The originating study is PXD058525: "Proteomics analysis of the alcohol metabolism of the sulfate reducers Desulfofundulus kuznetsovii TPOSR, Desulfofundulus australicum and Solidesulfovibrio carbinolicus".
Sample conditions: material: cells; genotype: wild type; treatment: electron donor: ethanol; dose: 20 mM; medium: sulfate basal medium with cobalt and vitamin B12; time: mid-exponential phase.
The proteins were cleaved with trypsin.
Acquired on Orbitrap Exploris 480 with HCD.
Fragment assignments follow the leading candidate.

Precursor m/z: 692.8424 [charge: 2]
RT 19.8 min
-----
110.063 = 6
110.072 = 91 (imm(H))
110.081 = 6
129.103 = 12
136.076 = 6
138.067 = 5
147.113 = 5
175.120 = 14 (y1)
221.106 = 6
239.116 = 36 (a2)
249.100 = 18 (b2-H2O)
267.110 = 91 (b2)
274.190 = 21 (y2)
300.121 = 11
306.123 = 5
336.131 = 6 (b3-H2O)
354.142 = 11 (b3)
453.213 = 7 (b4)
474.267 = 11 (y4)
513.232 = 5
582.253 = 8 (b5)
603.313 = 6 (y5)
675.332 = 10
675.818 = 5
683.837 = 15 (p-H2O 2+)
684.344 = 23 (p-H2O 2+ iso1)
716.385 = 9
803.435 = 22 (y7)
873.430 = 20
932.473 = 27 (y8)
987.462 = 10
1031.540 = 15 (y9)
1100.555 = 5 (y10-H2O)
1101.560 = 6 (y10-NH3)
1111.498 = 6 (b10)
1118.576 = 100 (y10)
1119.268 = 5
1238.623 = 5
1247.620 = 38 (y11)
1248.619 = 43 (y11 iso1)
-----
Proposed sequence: HESVESLEAEVR (confidence 0.99)
Mods: none
Precursor mass error: +5.2 ppm
Share of listed intensity explained: 83%
Bonds covered: 9 of 11
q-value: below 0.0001
Protein: Methyl-accepting chemotaxis protein (C3Y92_00965, A0A4P6HHR0)
Precursor neutral mass: 1383.670 Da
Order not shown by the fragments: S6-L7, A9-E10